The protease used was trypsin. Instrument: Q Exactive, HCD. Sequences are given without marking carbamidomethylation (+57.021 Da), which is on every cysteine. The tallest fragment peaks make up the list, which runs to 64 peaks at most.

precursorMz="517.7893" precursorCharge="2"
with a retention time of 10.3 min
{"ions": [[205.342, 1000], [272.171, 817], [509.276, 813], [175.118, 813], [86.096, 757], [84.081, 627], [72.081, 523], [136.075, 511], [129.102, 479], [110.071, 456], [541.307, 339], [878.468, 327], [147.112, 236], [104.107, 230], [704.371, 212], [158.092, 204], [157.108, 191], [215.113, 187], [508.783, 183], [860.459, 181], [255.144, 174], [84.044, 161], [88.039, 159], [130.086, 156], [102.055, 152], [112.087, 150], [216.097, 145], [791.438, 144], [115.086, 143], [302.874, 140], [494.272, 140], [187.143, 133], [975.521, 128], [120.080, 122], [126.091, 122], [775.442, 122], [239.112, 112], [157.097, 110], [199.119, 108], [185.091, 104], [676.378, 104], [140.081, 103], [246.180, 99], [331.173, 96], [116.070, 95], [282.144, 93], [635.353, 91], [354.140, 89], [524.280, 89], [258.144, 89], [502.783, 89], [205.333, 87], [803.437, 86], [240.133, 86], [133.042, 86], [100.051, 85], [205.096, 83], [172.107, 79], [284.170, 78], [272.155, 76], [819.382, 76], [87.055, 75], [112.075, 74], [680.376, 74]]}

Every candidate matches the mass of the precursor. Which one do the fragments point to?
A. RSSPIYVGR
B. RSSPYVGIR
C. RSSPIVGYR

Candidate A. Matched b and y ions: 9 for A, 5 for B and 7 for C.

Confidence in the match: 0.99
Fragment annotation: 175.118 [y_1] | 494.272 [y_4] | 791.438 [y_7] | 878.468 [y_8] | 331.173 [b_3] | 541.307 [b_5] | 704.371 [b_6] | 803.437 [b_7] | 860.459 [b_8] | 157.108 [y_1-H2O] | 158.092 [y_1-NH3] | 215.113 [y_2-NH3] | 524.280 [b_5-NH3] | 676.378 [a_6] | 775.442 [a_7] | 508.783 [precursor-H2O^2+] | 509.276 [precursor-NH3^2+] | 129.102 [internal VG-CO] | 157.097 [internal VG] | 185.091 [internal SP] | 72.081 [immonium V] | 86.096 [immonium L/I] | 112.087 [immonium R-NH3] | 136.075 [immonium Y]